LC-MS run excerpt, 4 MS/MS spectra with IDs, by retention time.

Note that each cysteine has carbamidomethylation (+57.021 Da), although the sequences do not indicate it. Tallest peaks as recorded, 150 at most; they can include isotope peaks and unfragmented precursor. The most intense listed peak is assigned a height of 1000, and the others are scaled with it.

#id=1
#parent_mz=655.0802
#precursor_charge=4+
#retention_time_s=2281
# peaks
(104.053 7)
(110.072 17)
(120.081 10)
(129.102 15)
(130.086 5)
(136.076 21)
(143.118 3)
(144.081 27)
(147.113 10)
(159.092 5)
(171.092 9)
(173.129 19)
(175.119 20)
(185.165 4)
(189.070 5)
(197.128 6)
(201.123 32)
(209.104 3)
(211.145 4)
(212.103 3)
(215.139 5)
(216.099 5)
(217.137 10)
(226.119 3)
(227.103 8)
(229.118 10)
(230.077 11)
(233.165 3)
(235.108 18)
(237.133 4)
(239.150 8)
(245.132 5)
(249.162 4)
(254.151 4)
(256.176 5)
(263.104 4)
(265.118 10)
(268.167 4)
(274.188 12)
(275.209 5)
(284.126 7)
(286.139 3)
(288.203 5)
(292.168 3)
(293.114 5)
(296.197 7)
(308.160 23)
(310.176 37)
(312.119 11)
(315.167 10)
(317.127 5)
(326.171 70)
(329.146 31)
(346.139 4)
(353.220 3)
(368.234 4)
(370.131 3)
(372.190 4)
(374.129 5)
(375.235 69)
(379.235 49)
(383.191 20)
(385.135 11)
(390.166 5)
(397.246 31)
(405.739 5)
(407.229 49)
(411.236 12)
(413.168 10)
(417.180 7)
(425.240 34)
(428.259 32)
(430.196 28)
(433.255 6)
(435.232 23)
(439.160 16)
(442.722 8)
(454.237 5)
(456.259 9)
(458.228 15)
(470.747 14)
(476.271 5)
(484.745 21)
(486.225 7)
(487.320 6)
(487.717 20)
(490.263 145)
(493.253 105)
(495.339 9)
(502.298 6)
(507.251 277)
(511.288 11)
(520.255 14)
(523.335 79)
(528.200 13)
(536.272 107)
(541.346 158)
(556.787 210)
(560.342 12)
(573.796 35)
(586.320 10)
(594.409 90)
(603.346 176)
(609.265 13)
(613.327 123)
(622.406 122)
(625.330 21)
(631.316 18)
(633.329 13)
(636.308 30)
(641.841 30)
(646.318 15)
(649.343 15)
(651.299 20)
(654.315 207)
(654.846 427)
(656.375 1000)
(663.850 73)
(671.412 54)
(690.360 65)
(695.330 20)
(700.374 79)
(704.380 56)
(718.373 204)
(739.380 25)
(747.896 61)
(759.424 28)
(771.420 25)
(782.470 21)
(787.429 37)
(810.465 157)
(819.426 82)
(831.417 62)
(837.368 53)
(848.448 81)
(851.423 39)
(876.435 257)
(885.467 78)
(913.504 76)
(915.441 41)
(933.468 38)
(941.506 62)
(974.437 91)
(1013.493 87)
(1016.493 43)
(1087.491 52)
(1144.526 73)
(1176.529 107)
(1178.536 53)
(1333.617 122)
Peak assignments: 175.119 [y1 +R]; 288.203 [y2 +I]; 375.235 [y3 +S]; 490.263 [y4 +D]; 603.346 [y5 +I]; 718.373 [y6 +D]; 819.426 [y7 +T]; 933.468 [y8 +N]; 646.318 [y12++]; 520.255 [b4]; 633.329 [b5 +L]; 690.360 [b6 +G]; 876.435 [b7 +W]; 1013.493 [b8 +H]; 507.251 [b8++]; 556.787 [b9++ +V]; 613.327 [b10++ +L]; 663.850 [b11++ +T]; 586.320 [y5-NH3]; 458.228 [y8-H2O++]; 1087.491 [y10-H2O]; 704.380 [b12-H2O++]; 747.896 [b13-H2O++]; 848.448 [a7]; 173.129 [int(TV-CO)]; 197.128 [int(LT-H2O)]; 201.123 [int(TV)]; 215.139 [int(LT)]; 216.099 [int(NT)]; 229.118 [int(DI)]; 237.133 [int(HV)]; 265.118 [int(YE-CO)]; 293.114 [int(YE)]; 374.129 [int(SN[+0.9840]GN)]; 110.072 [immonium H]; 136.076 [immonium Y]; 159.092 [immonium W]
Top candidate: RYEALGWHVLTVSN[+0.9840]GNTDIDSIR (85%)
Protein: Transketolase (PPAR00522_LOCUS13317, A0A7S0V5K1)

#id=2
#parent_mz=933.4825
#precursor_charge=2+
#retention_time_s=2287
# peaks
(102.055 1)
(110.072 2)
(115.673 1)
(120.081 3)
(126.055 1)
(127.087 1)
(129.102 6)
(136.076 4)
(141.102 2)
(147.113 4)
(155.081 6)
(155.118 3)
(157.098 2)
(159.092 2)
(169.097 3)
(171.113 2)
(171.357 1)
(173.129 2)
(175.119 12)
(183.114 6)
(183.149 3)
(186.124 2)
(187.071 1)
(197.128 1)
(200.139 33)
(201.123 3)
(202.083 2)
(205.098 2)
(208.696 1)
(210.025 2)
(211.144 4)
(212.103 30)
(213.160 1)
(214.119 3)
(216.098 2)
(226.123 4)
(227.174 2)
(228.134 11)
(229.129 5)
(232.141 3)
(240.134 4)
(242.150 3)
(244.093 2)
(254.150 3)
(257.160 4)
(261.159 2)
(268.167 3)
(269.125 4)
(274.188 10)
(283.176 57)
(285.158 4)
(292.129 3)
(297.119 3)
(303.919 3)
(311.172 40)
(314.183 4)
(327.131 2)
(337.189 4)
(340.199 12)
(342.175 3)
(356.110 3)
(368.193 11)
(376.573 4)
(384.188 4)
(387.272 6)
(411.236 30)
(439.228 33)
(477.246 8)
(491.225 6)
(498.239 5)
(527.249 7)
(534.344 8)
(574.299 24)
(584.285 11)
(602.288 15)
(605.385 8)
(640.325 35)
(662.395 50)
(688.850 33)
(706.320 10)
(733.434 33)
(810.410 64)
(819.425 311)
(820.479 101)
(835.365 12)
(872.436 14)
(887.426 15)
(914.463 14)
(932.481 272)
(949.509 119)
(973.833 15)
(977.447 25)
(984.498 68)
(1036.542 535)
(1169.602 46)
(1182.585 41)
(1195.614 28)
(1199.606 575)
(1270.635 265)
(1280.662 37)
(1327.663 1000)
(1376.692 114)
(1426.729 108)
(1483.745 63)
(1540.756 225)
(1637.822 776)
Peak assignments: 175.119 [y1 +R]; 274.188 [y2 +V]; 387.272 [y3 +I]; 534.344 [y4 +F]; 662.395 [y6 +GA]; 733.434 [y7 +A]; 949.509 [y9 +ES]; 1036.542 [y10 +S]; 1199.606 [y11 +Y]; 1270.635 [y12 +A]; 1327.663 [y13 +G]; 1426.729 [y14 +V]; 1483.745 [y15 +G]; 1540.756 [y16 +G]; 1637.822 [y17 +P]; 819.425 [y17++]; 228.134 [b2 +NI]; 439.228 [b5 +PGG]; 257.160 [y2-NH3]; 1182.585 [y11-NH3]; 810.410 [y17-H2O++]; 200.139 [a2]; 411.236 [a5]; 127.087 [int(PG-CO)]; 129.102 [int(GV-CO)]; 155.081 [int(PG)]; 157.098 [int(GV)]; 183.149 [int(IP-CO)]; 211.144 [int(IP)]; 212.103 [int(PGG)]; 213.160 [int(IV)]; 214.119 [int(GGV)]; 216.098 [int(SAG)]; 261.159 [int(FI)]; 268.167 [int(IPG)]; 285.158 [int(GVGA)]; 292.129 [int(GAY)]; 311.172 [int(PGGV)]; 368.193 [int(PGGVG)]; 102.055 [immonium E]; 120.081 [immonium F]; 136.076 [immonium Y]
Top candidate: NIPGGVGAYSESAGAFIVR via the M+1 peak (99%)
Protein: alanine transaminase (PPAR00522_LOCUS7866, A0A7S0UTI2)

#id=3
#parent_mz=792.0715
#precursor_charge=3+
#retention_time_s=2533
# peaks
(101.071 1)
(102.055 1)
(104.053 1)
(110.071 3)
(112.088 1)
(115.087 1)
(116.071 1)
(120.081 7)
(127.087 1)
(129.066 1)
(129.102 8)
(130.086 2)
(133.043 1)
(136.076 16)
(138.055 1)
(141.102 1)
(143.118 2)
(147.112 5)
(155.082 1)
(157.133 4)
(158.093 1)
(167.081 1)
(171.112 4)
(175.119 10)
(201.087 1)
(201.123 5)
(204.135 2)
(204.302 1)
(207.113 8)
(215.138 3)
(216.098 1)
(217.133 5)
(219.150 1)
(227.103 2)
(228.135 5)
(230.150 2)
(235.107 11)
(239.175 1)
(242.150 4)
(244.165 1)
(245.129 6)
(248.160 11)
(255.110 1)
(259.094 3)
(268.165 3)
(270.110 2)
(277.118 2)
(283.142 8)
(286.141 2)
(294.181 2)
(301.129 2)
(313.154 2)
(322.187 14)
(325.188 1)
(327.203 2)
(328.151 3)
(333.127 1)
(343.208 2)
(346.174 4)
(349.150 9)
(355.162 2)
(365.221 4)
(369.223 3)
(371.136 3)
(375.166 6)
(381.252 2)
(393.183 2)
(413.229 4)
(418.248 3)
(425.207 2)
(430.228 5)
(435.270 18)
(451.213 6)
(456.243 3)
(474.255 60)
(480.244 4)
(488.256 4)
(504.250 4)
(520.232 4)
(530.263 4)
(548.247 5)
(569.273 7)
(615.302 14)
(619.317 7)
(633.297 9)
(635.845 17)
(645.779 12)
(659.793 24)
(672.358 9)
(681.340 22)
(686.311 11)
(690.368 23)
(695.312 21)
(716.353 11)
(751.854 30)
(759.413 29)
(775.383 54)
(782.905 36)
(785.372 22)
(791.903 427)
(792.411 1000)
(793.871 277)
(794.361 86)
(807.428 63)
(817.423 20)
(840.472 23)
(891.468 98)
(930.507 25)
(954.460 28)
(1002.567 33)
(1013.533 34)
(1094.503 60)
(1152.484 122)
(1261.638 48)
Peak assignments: 147.112 [y1 +K]; 248.160 [y2 +T]; 474.255 [y4 +PE]; 807.428 [y15++]; 891.468 [y17++ +PA]; 1013.533 [y19++ +PF]; 235.107 [b2 +YA]; 349.150 [b3 +N]; 659.793 [b12++]; 695.312 [b13++ +A]; 751.854 [b14++ +L]; 129.102 [y1-H2O]; 130.086 [y1-NH3]; 230.150 [y2-H2O]; 116.071 [y2-NH3++]; 456.243 [y4-H2O]; 686.311 [b13-H2O++]; 207.113 [a2]; 268.165 [int(APV)]; 283.142 [int(ANP)]; 328.151 [int(PET)]; 102.055 [immonium E]; 110.071 [immonium H]; 120.081 [immonium F]; 136.076 [immonium Y]
Top candidate: YANPFPAPVDHSALLATLPETK with a sodium ion in place of a proton (+21.982 Da) (unlocalised) (90%)
Protein: mitochondrial processing peptidase (PPAR00522_LOCUS13793, A0A7S0V6E6)

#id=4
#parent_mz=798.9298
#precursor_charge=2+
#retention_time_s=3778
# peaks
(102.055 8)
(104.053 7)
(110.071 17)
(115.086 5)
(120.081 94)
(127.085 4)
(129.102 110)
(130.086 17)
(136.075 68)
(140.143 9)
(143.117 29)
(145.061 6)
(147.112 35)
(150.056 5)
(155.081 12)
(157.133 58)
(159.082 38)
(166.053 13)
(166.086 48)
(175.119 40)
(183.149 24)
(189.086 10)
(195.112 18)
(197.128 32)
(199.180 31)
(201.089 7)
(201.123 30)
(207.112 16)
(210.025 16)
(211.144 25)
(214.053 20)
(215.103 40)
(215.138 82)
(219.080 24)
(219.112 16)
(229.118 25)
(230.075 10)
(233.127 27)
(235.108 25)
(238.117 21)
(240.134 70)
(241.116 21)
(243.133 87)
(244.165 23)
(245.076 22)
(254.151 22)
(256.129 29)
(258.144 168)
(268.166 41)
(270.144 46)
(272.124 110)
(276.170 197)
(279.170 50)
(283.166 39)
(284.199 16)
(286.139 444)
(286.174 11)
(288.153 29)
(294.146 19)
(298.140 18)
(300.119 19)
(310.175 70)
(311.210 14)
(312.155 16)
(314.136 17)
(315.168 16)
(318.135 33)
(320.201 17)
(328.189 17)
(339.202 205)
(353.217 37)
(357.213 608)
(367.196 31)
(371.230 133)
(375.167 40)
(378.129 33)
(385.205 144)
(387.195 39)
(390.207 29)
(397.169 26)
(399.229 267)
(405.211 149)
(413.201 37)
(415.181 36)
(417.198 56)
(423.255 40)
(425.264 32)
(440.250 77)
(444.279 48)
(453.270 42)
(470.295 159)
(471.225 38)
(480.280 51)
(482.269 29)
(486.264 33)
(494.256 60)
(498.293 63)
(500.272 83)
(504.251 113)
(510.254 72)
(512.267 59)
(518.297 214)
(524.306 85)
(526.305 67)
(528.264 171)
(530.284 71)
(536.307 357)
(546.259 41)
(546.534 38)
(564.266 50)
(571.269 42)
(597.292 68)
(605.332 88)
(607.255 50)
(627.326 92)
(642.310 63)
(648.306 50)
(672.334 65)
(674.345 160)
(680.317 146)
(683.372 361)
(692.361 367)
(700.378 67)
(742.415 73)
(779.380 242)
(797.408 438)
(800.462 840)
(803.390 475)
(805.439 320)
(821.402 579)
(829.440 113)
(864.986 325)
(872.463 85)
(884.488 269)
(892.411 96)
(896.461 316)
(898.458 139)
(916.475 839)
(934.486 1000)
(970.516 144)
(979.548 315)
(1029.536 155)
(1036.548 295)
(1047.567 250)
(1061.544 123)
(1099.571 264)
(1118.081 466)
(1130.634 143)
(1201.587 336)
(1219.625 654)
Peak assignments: 166.086 [y1 +F]; 279.170 [y2 +L]; 536.307 [y4 +KE]; 683.372 [y5 +F]; 970.516 [y8 +STV]; 1099.571 [y9 +E]; 215.103 [b2 +VN[+0.9840]]; 272.124 [b3 +G]; 385.205 [b4 +I]; 498.293 [b5 +I]; 627.326 [b6 +E]; 1061.544 [b10]; 390.207 [y3-H2O]; 518.297 [y4-H2O]; 367.196 [b4-H2O]; 480.280 [b5-H2O]; 896.461 [b9-H2O]; 357.213 [a4]; 470.295 [a5]; 102.055 [immonium E]; 120.081 [immonium F]
Top candidate: VN[+0.9840]GIIESTVFKELF (98%)
Protein: phosphoglycerate dehydrogenase (A6XGS4)

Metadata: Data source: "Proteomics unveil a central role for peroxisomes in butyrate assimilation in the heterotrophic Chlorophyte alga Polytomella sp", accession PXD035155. The sample derives from Polytomella sp. SAG 198.80. The study asks which metabolic pathways let the non-photosynthetic green alga Polytomella sp. assimilate butyrate, a volatile fatty acid found in dark fermentation effluents. Cells were grown on acetate or butyrate at 1 gC/L, sampled in exponential phase and compared by label-free quantitative proteomics, with three biological replicates per carbon source. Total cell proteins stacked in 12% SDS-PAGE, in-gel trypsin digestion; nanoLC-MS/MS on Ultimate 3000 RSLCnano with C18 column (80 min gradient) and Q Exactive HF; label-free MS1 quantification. Recorded for this sample: strain: SAG 198.80; material: cells; medium: HBP medium with butyrate (1 gC/L); time: exponential growth phase. Digestion of the proteins employed trypsin. Acquisition instrument: Q Exactive HF.